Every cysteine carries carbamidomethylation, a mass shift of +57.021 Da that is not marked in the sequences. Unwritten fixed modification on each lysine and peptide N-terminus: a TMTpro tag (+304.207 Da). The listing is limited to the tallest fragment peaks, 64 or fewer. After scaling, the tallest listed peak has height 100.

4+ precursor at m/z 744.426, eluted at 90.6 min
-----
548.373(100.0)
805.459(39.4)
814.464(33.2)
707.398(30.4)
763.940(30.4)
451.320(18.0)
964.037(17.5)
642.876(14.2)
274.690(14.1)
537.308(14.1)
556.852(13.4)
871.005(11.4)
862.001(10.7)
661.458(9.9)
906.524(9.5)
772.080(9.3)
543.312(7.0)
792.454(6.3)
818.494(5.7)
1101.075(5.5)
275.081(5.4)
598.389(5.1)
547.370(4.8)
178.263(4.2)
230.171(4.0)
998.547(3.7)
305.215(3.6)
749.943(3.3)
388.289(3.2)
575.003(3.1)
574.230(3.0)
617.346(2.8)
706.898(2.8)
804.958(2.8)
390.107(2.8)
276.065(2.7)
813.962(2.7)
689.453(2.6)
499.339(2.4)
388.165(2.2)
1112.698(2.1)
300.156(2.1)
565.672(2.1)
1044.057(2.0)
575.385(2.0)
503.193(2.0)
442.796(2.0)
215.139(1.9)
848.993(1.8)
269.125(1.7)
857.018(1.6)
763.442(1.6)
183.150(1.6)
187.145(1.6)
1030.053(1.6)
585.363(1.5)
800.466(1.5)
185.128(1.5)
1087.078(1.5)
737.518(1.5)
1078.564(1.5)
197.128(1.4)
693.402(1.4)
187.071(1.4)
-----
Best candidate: KFLDGDELTLADCNLLPK (confident)
Modifications: only the fixed ones
Calculated mass: 2973.6667 Da
Intensity explained: 78%
Cleavages seen: 17 of 17
Assigned peaks: 185.128 internal LA, 187.071 internal AD, 187.145 internal LT-CO, 197.128 internal LT-H2O, 215.139 internal LT, 274.690 y2++, 275.081 internal CN, 276.065 internal DC, 300.156 internal LAD, 305.215 cleaved tag, 388.165 internal CNL, 390.107 internal DCN, 442.796 b2++, 451.320 y1, 499.339 b3++, 503.193 internal DCNL, 548.373 y2, 556.852 b4++, 585.363 b5++, 642.876 b6++, 661.458 y3, 707.398 b7++, 737.518 b1, 763.940 b8++, 805.459 b9-H2O++, 814.464 b9++, 862.001 b10-H2O++, 871.005 b10++, 906.524 b11++, 964.037 b12++, 1044.057 b13++, 1101.075 b14++, 1112.698 b4

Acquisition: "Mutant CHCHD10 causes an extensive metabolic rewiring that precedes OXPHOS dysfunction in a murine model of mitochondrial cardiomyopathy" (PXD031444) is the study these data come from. The sample under study is from Mus musculus. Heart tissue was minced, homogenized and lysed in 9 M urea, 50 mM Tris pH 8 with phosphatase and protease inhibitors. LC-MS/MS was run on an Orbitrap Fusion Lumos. Sample conditions: material: heart. Proteins were proteolysed with trypsin. Tandem mass spectra were obtained on Orbitrap Fusion Lumos by means of HCD fragmentation.